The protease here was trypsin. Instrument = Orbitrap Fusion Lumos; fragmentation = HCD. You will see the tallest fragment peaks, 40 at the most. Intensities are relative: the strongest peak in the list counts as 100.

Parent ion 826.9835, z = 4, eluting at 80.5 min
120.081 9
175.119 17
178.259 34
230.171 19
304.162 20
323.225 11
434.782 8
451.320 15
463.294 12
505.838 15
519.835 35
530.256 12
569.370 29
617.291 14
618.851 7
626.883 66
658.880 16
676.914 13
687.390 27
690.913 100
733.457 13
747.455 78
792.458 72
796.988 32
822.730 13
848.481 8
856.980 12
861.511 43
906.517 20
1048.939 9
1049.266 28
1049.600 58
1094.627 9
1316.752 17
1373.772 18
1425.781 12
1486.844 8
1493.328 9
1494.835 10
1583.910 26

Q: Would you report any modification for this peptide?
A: Yep: a TMTpro tag on the N-terminus, a TMTpro tag on K1 and a TMTpro tag on K17.

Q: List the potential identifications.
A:
1. [TMTpro]-K[TMTpro]MGLVDQLVEPLGPGIK[TMTpro]SPEER - near certain, 99%

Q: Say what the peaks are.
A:
ion	m/z
b7²⁺	690.913
b8²⁺	747.455
y12²⁺	792.458
b6²⁺	626.883
y6	1049.600
b10²⁺	861.511
b4²⁺	519.835
b9²⁺	796.988
b5²⁺	569.370
y10²⁺	687.390
y12	1583.910
y2	304.162
y14²⁺	906.517
y10	1373.772
y1	175.119
y9	1316.752
y9²⁺	658.880
y5	617.291
parent-NH3⁴⁺	822.730
y4	530.256
y13²⁺	856.980
b3²⁺	463.294
b2²⁺	434.782
y11	1486.844

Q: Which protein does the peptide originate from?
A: Trifunctional enzyme subunit alpha, mitochondrial (Hadha, Q8BMS1), residues 214 to 235.

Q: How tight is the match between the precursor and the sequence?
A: Error +0.1 ppm vs. calculated m/z 826.9834.

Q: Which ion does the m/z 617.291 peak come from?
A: m/z 617.291 is identified as y5, representing the last 5 residues (SPEER), charge 1+.